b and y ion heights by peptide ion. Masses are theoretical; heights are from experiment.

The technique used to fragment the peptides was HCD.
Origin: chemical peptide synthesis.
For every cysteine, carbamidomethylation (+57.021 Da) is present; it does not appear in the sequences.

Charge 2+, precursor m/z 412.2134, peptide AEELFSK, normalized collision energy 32
	234.145 [100] y2
	381.213 [83] y3
	623.340 [77] y5
	201.087 [68] b2
	494.297 [38] y4
	147.113 [30] y1
	752.383 [25] y6
	330.130 [7] b3

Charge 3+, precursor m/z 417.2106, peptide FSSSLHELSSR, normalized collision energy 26
	551.778 [100] y10++
	508.262 [62] y9++
	364.688 [41] y6++
	591.310 [36] y5
	728.369 [27] y6
	462.267 [19] y4
	464.746 [14] y8++
	421.230 [11] y7++
	235.108 [9] b2
	349.183 [9] y3
	841.453 [4] y7
	175.119 [3] y1
	928.485 [3] y8
	262.151 [2] y2

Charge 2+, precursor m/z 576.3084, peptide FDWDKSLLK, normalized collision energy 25
	445.261 [100] y7++
	502.774 [51] y8++
	147.113 [37] y1
	263.103 [35] b2
	889.514 [31] y7
	703.435 [20] y6
	1005.504 [18] b8
	588.408 [17] y5
	564.209 [13] b4
	260.197 [12] y2
	460.313 [10] y4
	1004.541 [9] y8
	892.420 [8] b7
	449.182 [4] b3
	373.281 [2] y3
	692.304 [2] b5
	779.336 [2] b6

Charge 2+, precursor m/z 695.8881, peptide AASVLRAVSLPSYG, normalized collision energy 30
	968.589 [100] b10
	423.187 [86] y4
	239.103 [37] y2
	1152.674 [23] b12
	768.473 [19] b8
	855.505 [18] b9
	326.135 [8] y3
	536.271 [6] y5
	598.367 [4] b6
	1062.594 [4] y10
	143.081 [3] b2
	669.404 [3] b7
	230.114 [2] b3
	428.256 [2] b9++
	949.510 [2] y9
	329.182 [1] b4
	533.324 [1] b11++

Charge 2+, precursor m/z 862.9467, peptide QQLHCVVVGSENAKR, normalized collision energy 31
	1218.626 [100] y11
	761.390 [89] y7
	959.527 [78] y9
	678.346 [67] y12++
	860.458 [67] y8
	1058.595 [56] y10
	1355.685 [44] y12
	175.119 [39] y1
	257.124 [22] b2
	507.267 [22] b4
	734.888 [22] y13++
	766.366 [22] b6
	865.435 [22] b7
	488.294 [17] y4
	667.298 [17] b5
	1468.769 [17] y13
	370.208 [11] b3
	704.369 [11] y6
	617.337 [6] y5

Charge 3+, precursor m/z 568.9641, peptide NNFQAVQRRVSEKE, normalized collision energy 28
	738.900 [100] y12++
	148.060 [82] y1
	665.365 [73] y11++
	779.416 [45] b13++
	229.093 [36] b2
	601.336 [27] y10++
	795.921 [27] y13++
	715.368 [18] b12++
	376.162 [9] b3